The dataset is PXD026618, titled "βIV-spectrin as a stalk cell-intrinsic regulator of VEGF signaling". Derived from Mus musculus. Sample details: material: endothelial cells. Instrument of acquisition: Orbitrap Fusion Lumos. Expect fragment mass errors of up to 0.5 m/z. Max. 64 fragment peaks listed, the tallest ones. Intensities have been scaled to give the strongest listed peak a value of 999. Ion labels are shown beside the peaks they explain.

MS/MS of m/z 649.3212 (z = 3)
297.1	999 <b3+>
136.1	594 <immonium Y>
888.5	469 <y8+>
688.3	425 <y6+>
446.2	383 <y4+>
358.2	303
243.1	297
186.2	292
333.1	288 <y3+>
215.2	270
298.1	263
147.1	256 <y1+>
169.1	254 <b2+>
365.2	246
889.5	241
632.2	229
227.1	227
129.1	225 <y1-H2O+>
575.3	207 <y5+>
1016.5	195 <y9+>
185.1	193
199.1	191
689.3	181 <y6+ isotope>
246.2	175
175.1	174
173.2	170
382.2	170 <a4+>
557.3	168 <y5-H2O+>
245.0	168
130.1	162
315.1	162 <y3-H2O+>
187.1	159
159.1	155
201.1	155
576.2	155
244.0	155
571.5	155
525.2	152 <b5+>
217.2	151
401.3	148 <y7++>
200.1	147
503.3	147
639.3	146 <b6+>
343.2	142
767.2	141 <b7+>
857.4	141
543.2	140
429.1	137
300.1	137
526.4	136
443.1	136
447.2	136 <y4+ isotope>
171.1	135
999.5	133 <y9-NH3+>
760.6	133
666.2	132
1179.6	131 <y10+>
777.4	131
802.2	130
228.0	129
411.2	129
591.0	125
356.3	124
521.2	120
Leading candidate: [-17.0265]-QGQIDNQYQSLLELGEK
Certainty: almost certain
Could also be: none
Modified residues: cyclisation to pyroglutamate on the N-terminus
Elemental formula: C84H132N22O31
Precursor mass error: -0.6 ppm
Bonds covered: 13 of 16
Neutral mass: 1944.942 Da